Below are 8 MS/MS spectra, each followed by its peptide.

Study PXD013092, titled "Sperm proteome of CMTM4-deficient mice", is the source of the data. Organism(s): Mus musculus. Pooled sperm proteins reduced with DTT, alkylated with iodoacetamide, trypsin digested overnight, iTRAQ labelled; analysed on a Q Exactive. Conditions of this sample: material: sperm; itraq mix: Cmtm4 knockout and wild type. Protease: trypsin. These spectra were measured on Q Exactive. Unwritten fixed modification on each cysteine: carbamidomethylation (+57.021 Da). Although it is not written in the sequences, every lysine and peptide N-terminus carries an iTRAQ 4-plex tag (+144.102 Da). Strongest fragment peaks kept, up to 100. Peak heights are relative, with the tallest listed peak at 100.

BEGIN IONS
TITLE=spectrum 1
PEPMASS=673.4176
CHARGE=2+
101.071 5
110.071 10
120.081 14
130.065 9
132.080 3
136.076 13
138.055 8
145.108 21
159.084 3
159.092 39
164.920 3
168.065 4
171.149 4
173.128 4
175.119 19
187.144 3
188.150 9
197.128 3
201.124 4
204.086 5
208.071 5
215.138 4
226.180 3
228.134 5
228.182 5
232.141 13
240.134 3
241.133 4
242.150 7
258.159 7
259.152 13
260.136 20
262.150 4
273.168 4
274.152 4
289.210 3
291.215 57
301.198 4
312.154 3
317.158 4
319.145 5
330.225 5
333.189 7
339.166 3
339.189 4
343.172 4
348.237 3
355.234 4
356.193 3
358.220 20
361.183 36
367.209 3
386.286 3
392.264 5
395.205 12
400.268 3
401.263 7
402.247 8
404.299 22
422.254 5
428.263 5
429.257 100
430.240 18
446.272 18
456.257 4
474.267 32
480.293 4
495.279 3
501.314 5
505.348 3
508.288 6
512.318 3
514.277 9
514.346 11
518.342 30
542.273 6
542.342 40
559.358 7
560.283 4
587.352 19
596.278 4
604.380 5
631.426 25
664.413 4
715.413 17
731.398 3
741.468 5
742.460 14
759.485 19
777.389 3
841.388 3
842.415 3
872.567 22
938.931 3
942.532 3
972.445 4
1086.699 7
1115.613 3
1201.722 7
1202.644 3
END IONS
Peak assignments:
291.215  y1 +K
404.299  y2 +L
518.342  y3 +N
631.426  y4 +L
759.485  y5 +Q
872.567  y6 +L
1086.699  y8 +TI
260.136  b1 +D
361.183  b2 +T
474.267  b3 +I
587.352  b4 +L
715.413  b5 +Q
942.532  b7 +LN
386.286  y2-H2O
501.314  y3-NH3
742.460  y5-NH3
343.172  b2-H2O
456.257  b3-H2O
232.141  a1
333.189  a2
446.272  a3
559.358  a4
664.413  precursor-H2O^2
355.234  internal ILQ
356.193  internal QLN
101.071  imm Q
145.108  cleaved tag
Rank 1: DTILQLNLK
Probability correct: 0.99
Could also be: n/a
Molecular formula: C55[13C]6H108N14[15N]2O17
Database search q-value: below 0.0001
Observed mass: 1344.821 Da

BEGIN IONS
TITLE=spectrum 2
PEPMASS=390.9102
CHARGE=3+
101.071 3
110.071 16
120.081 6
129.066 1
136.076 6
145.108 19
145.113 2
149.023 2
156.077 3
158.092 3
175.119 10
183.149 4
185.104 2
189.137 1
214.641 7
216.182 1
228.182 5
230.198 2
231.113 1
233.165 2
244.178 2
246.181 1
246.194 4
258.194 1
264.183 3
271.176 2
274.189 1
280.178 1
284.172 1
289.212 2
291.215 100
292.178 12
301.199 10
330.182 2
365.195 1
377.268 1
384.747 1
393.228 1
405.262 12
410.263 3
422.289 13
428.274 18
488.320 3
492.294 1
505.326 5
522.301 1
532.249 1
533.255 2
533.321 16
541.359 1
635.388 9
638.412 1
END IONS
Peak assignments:
291.215  y1 +K
428.274  y2 +H
214.641  y2^2
541.359  y3 +I
638.412  y4 +P
292.178  b1 +F
405.262  b2 +L
533.321  b3 +Q
274.189  y1-NH3
410.263  y2-H2O
264.183  a1
377.268  a2
505.326  a3
101.071  imm Q
110.071  imm H
120.081  imm F
145.108  cleaved tag
Rank 1: FLQPIHK
Probability correct: 0.90
Could also be: n/a
Molecular formula: C51[13C]6H91N13[15N]2O11
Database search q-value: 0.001
Observed mass: 1169.709 Da

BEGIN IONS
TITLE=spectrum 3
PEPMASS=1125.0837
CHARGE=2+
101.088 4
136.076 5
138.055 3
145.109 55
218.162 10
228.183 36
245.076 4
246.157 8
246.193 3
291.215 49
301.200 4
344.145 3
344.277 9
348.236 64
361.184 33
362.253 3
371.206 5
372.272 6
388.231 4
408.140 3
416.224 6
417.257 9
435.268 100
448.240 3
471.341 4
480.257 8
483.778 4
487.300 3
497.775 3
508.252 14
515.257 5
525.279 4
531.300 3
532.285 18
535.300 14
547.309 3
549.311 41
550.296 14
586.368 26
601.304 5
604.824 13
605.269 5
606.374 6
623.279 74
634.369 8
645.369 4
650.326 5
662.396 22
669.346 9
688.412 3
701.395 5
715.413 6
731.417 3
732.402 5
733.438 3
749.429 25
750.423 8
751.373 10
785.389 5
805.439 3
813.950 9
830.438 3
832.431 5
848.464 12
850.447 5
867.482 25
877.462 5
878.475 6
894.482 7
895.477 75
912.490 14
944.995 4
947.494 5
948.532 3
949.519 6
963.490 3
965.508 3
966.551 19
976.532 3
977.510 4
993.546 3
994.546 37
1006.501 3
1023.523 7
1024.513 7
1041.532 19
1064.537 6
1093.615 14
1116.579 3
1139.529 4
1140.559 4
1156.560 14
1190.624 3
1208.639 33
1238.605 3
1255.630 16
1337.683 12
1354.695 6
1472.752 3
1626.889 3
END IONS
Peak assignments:
291.215  y1 +K
348.236  y2 +G
435.268  y3 +S
549.311  y4 +N
662.396  y5 +L
749.429  y6 +S
912.490  y7 +Y
1041.532  y8 +E
1156.560  y9 +D
1255.630  y10 +V
1354.695  y11 +V
1626.889  y12 +K
813.950  y12^2
944.995  y14^2 +FD
246.157  b1 +T
361.184  b2 +D
508.252  b3 +F
623.279  b4 +D
895.477  b5 +K
994.546  b6 +V
1093.615  b7 +V
1208.639  b8 +D
604.824  b8^2
1337.683  b9 +E
669.346  b9^2
417.257  y3-H2O
531.300  y4-H2O
532.285  y4-NH3
645.369  y5-NH3
731.417  y6-H2O
732.402  y6-NH3
894.482  y7-H2O
1023.523  y8-H2O
1024.513  y8-NH3
1139.529  y9-NH3
1238.605  y10-NH3
805.439  y12-NH3^2
605.269  b4-H2O
877.462  b5-H2O
976.532  b6-H2O
977.510  b6-NH3
1190.624  b8-H2O
785.389  b11-H2O^2
218.162  a1
480.257  a3
867.482  a5
966.551  a6
1116.579  precursor-NH3^2
245.076  internal DE
344.145  internal VDE
344.277  internal KV-CO
372.272  internal KV
388.231  internal DK
408.140  internal DEY
471.341  internal KVV
487.300  internal DKV
535.300  internal FDK
586.368  internal DKVV
634.369  internal FDKV
650.326  internal DFDK
136.076  imm Y
145.109  cleaved tag
Rank 1: TDFDKVVDEYSLNSGK
Probability correct: 0.99
Could also be: n/a
Molecular formula: C91[13C]9H157N22[15N]3O33
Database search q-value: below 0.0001
Observed mass: 2248.153 Da

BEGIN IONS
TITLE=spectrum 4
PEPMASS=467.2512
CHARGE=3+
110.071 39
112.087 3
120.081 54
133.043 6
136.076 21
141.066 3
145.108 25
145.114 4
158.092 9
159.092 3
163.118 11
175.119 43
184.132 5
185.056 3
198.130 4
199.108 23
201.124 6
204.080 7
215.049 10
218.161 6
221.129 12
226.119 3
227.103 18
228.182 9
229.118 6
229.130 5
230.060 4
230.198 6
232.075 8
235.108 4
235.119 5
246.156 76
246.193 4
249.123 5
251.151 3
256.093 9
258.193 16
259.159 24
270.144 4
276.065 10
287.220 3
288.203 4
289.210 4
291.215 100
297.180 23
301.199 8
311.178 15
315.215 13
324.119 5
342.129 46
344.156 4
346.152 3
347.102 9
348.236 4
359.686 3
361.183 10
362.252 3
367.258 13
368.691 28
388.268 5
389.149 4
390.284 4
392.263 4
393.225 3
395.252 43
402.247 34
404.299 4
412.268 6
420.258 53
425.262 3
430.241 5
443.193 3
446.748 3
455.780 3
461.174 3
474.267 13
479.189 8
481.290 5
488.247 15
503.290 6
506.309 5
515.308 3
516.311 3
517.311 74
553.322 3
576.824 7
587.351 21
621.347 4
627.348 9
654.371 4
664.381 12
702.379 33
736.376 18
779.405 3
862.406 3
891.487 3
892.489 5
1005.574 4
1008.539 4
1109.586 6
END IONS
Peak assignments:
291.215  y1 +K
420.258  y2 +E
517.311  y3 +P
259.159  y3^2
664.381  y4 +F
779.405  y5 +D
258.193  b1 +L
395.252  b2 +H
198.130  b2^2
621.347  b4 +PE
311.178  b4^2
736.376  b5 +D
368.691  b5^2
402.247  y2-H2O
359.686  b5-H2O^2
230.198  a1
367.258  a2
199.108  internal PE-CO
227.103  internal PE
235.119  internal HP
324.119  internal PED-H2O
342.129  internal PED
479.189  internal HPED
110.071  imm H
120.081  imm F
145.108  cleaved tag
Rank 1: LHPEDFPEK
Probability correct: 0.99
Could also be: n/a
Molecular formula: C59[13C]6H98N14[15N]2O18
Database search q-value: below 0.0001
Observed mass: 1398.732 Da

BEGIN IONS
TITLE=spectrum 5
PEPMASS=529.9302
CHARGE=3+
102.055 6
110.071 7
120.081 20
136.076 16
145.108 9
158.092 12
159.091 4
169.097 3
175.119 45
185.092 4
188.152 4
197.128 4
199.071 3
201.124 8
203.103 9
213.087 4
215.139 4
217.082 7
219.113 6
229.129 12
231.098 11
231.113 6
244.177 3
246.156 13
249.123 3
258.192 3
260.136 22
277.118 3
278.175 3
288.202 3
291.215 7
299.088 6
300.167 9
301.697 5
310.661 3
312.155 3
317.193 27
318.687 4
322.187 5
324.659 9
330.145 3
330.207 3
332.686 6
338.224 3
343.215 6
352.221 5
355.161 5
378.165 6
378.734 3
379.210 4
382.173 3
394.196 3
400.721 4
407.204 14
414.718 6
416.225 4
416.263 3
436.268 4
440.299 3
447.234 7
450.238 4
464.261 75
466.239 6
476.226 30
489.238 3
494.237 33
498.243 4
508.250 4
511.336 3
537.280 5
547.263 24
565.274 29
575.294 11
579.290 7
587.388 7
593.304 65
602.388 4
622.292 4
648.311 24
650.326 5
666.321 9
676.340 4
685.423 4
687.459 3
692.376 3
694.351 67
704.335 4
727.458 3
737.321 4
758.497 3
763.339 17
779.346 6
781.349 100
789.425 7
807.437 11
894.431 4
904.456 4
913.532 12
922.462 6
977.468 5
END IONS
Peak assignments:
175.119  y1 +R
246.156  y2 +A
317.193  y3 +A
464.261  y4 +F
593.304  y5 +E
694.351  y6 +T
807.437  y7 +L
922.462  y8 +D
260.136  b1 +D
407.204  b2 +F
494.237  b3 +S
565.274  b4 +A
666.321  b5 +T
781.349  b6 +D
894.431  b7 +L
158.092  y1-NH3
229.129  y2-NH3
300.167  y3-NH3
447.234  y4-NH3
575.294  y5-H2O
676.340  y6-H2O
789.425  y7-H2O
904.456  y8-H2O
476.226  b3-H2O
547.263  b4-H2O
648.311  b5-H2O
763.339  b6-H2O
977.468  b8-H2O
379.210  a2
466.239  a3
537.280  a4
197.128  internal LT-H2O
199.071  internal TD-H2O
203.103  internal TE-CO
213.087  internal TE-H2O
215.139  internal LT
217.082  internal TD
219.113  internal FA
231.098  internal TE
249.123  internal EF-CO
277.118  internal EF
378.165  internal TEF
102.055  imm E
120.081  imm F
145.108  cleaved tag
Rank 1: DFSATDLTEFAAR
Probability correct: 0.99
Could also be: n/a
Molecular formula: C67[13C]3H106N17[15N]O24
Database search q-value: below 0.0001
Observed mass: 1586.769 Da

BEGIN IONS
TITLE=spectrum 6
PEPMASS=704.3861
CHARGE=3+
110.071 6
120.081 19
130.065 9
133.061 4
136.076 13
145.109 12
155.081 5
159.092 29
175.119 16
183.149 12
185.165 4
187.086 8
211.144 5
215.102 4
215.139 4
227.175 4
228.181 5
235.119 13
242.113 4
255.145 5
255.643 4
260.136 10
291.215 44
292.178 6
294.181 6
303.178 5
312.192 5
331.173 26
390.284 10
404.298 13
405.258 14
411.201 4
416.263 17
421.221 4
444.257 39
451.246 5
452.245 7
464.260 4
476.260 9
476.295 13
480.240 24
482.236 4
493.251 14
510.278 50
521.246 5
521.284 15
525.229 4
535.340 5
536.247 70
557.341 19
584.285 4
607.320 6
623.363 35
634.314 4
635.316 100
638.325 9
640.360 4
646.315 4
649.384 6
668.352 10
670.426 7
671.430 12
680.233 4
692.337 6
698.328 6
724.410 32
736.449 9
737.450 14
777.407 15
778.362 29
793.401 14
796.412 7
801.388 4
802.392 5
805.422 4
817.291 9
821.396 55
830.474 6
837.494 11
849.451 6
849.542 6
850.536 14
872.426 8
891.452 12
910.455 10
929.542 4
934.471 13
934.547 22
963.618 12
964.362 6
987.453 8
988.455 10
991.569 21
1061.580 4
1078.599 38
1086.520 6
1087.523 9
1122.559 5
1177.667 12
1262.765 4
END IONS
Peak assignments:
175.119  y1 +R
510.278  y4 +PHT
255.643  y4^2
623.363  y5 +L
724.410  y6 +T
837.494  y7 +L
934.547  y8 +P
991.569  y9 +G
1078.599  y10 +S
1177.667  y11 +V
292.178  b1 +F
421.221  b2 +E
536.247  b3 +D
635.316  b4 +V
821.396  b5 +W
934.471  b6 +I
493.251  y4-NH3
303.178  y5-H2O^2
1061.580  y10-NH3
607.320  a4
793.401  a5
155.081  internal GP
183.149  internal PL-CO
211.144  internal PL
215.102  internal DV
215.139  internal LT
235.119  internal PH
242.113  internal SGP
294.181  internal PLT-H2O
312.192  internal PLT
110.071  imm H
120.081  imm F
159.092  imm W
145.109  cleaved tag
Rank 1: FEDVWIVSGPLTLPHTR
Probability correct: 0.99
Could also be: n/a
Molecular formula: C96[13C]3H151N24[15N]O26
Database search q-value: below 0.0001
Observed mass: 2110.136 Da

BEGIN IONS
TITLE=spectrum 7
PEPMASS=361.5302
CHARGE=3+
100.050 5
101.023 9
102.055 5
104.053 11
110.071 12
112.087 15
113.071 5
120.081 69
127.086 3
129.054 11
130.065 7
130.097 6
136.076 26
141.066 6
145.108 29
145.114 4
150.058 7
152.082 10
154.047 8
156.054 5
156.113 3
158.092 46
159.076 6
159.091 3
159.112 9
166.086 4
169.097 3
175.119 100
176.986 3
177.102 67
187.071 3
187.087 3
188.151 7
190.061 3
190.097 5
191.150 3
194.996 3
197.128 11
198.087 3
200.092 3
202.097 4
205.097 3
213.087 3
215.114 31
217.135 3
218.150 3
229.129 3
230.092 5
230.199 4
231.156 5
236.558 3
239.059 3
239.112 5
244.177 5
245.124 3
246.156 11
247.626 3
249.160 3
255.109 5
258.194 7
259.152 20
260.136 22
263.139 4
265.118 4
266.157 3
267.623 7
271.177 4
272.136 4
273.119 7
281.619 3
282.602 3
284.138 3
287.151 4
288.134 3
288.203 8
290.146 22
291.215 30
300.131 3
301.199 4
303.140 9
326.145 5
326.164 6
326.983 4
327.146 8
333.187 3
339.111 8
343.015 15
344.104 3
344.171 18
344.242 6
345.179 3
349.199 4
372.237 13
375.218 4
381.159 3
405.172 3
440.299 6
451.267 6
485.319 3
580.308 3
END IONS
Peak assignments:
175.119  y1 +R
288.203  y2 +L
451.267  y3 +Y
580.308  y4 +E
259.152  b1 +N
372.237  b2 +I
158.092  y1-NH3
271.177  y2-NH3
231.156  a1
344.242  a2
102.055  imm E
104.053  imm M
112.087  imm R-NH3
136.076  imm Y
145.108  cleaved tag
Rank 1: NIMEYLR
Probability correct: 0.98
Could also be: n/a
Molecular formula: C45[13C]3H79N12[15N]O13S
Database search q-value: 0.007
Observed mass: 1081.569 Da

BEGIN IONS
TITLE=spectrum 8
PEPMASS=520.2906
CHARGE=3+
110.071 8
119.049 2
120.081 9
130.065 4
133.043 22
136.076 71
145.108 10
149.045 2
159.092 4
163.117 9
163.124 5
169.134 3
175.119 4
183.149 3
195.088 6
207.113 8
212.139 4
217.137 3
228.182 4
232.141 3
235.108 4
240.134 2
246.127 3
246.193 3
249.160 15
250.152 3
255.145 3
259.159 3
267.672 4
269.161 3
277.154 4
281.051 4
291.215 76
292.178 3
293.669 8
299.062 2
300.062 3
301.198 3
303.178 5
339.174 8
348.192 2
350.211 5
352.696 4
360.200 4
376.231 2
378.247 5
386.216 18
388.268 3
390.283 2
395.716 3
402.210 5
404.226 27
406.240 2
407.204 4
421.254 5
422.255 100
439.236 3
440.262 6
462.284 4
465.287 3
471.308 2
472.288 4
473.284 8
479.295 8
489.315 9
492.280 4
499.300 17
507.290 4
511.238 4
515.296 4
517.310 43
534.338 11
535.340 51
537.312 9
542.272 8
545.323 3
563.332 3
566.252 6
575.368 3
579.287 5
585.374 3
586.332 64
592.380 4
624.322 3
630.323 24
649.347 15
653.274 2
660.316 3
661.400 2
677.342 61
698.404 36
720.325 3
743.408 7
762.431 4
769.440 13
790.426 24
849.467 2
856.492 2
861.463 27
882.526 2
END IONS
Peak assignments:
291.215  y1 +K
422.255  y2 +M
535.340  y3 +L
698.404  y4 +Y
769.440  y5 +A
882.526  y6 +L
232.141  b1 +S
303.178  b2 +A
404.226  b3 +T
517.310  b4 +L
677.342  b5 +C
790.426  b6 +L
861.463  b7 +A
386.216  b3-H2O
499.300  b4-H2O
376.231  a3
489.315  a4
649.347  a5
762.431  a6
207.113  internal AY-CO
235.108  internal AY
249.160  internal YL-CO
277.154  internal YL
348.192  internal LAY
133.043  imm C(cam)
136.076  imm Y
145.108  cleaved tag
Rank 1: SATLCLAYLMK
Probability correct: 0.95
Could also be: n/a
Molecular formula: C64[13C]6H119N15[15N]2O18S2
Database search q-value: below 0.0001
Observed mass: 1557.850 Da